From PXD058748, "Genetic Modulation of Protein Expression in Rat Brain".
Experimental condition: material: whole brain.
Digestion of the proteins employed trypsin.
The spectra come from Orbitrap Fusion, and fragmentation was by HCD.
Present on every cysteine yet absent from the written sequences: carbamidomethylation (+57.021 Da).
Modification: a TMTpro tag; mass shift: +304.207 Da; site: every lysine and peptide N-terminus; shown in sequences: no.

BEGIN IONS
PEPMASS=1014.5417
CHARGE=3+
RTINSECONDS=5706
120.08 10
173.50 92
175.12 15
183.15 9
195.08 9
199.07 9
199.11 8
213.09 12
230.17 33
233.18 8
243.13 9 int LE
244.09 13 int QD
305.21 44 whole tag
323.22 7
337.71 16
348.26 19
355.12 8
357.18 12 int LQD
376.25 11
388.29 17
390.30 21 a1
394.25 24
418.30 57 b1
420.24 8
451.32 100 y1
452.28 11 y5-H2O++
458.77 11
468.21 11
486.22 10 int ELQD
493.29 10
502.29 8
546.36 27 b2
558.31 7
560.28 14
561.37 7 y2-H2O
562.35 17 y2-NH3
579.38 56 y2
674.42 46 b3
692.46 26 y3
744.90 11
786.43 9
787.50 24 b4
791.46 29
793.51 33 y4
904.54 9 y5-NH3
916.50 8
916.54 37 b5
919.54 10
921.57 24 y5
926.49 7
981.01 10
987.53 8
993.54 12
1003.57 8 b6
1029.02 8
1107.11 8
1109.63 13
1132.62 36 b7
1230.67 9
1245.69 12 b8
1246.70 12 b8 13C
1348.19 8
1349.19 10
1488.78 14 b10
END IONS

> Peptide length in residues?
Length: 20 residues.

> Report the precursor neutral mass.
The expression (m/z − 1.00728) × 3 evaluates to 3040.603 Da.

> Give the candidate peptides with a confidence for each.
IQQLESELQDLEM[Oxidation]ENQTLQK (90%)

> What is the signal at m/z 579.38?
The m/z 579.38 peak is y2, meaning the last 2 residues (QK), charge 1+.

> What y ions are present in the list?
y1, y2, y3, y4 and y5.

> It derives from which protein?
Coiled coil domain containing 88A (Ccdc88a, A0ABK0LW68), residues 779 to 798.

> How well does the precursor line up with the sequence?
m/z calculated: 1014.5367. Resulting error: +4.9 ppm.